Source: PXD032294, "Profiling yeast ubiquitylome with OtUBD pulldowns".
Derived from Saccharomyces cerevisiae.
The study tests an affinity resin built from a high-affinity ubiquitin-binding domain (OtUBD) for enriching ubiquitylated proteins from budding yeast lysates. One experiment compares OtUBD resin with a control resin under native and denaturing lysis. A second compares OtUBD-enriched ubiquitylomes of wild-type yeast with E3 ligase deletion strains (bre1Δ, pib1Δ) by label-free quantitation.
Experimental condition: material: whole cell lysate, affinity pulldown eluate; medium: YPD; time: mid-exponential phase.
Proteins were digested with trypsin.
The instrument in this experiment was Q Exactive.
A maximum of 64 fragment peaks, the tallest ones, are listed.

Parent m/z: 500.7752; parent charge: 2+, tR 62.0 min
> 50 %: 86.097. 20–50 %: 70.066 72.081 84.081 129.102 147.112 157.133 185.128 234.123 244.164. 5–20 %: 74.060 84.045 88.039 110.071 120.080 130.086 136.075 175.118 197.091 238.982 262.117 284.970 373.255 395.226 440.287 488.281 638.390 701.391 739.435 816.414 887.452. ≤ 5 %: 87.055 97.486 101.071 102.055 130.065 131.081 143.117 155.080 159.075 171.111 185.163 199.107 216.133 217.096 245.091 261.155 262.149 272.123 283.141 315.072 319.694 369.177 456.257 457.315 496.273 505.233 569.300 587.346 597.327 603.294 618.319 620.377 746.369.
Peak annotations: y1 at 175.12, y3 at 373.26, y4 at 488.28, y5 at 587.35, y6 at 701.39, y7 at 816.41, y8 at 887.45, b2 at 185.13, a2 at 157.13, Imm-V at 72.08, Imm-L/I at 86.10, Imm-N at 87.06, Imm-D at 88.04
Suggested sequence: LADNVDVVR
Assignment confidence: 0.99
Mods: none | Formula: C42H73N13O15 | Calculated monoisotopic mass: 999.5349 Da | Mass error: +0.9 ppm | Cleavages seen: 7 of 8 | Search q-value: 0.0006 | Source protein: Anaphase-promoting complex subunit CDC16 (CDC16, P09798) | Species: Saccharomyces cerevisiae | Measured neutral mass: 999.536 Da | Residues whose order the peaks leave open: none